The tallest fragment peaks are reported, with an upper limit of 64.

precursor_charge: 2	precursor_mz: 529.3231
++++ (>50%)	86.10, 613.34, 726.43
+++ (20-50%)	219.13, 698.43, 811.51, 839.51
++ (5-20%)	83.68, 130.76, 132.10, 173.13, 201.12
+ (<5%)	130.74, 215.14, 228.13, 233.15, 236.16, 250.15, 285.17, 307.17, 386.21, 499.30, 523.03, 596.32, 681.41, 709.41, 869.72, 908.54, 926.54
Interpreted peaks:
- 726.43: b6+
- 86.10: imm L/I
- 613.34: b5+
- 219.13: y2+
- 811.51: a7+
- 698.43: a6+
- 839.51: b7+
- 132.10: y1+
- 201.12: y2-H2O+
- 307.17: b5++
- 499.30: b4+
- 926.54: b8+
- 215.14: internal TL
- 908.54: b8-H2O+
- 250.15: b4++
- 596.32: b5-NH3+
- 285.17: b2+
- 386.21: b3+
- 228.13: internal LN
Putative IDs:
1. RQTLNLISL (0.99)
Mods: none
Mass error: +2.4 ppm
From protein: Terminal nucleotidyltransferase 5C (TENT5C, Q5VWP2)
Protein positions: 327-335
Organism: Homo sapiens
Precursor neutral mass: 1056.632 Da
Order not shown by the fragments: R1-Q2

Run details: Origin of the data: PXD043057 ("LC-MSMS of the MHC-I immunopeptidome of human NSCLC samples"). The origin of the sample is Homo sapiens. Sample details: material: lung tumor tissue; clinical group: non-small cell lung carcinoma; extract: MHC class I immunoprecipitation (W6/32), eluted peptides. The peptides under study were measured in the absence of a protease digestion step. Spectrometer: orbitrap.